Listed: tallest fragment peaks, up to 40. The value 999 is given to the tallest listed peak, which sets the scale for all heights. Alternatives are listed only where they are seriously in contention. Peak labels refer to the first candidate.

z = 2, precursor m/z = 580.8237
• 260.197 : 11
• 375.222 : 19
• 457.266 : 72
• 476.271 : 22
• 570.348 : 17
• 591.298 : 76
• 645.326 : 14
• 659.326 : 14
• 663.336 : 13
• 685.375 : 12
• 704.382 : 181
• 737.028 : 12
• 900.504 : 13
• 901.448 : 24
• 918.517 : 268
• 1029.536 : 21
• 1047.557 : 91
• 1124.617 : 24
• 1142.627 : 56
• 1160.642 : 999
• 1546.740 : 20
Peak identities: 260.197 = y2 +LK, 375.222 = y3 +D, 476.271 = y4 +T, 591.298 = y5 +D, 704.382 = y6 +L, 918.517 = y7 +K[hydroxyisobutyryl], 1047.557 = y8 +E, 457.266 = b3 +LEK[hydroxyisobutyryl], 570.348 = b4 +L, 685.375 = b5 +D, 901.448 = b7 +TD, 900.504 = y7-18, 1029.536 = y8-18, 1160.642 = prec
Candidate: LEK[hydroxyisobutyryl]LDTDLK
Confidence: 0.90
Mods: hydroxyisobutyrylation on K3; Monoisotopic mass: 1159.6336 Da; Error: -0.7 ppm; Matched intensity: 92%; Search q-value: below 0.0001; From protein: COP9 signalosome complex subunit 1 (Gps1, Q99LD4); Taxon: Mus musculus; Precursor neutral mass: 1159.633 Da; Order taken from the database: L8-K9

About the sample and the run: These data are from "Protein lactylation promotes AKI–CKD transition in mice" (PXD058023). Sample species: Mus musculus. The study asks whether protein lactylation drives the transition from acute kidney injury to chronic kidney disease in mice. Severe and moderate ischemic AKI models (35 or 25 min bilateral renal ischemia) were compared, and the lactylome of kidney tissue was profiled over time after injury. The sample: material: kidney. Cleaved with trypsin. Note that the instrument was timsTOF Pro. Note that fragments of known charge are reported as if singly charged.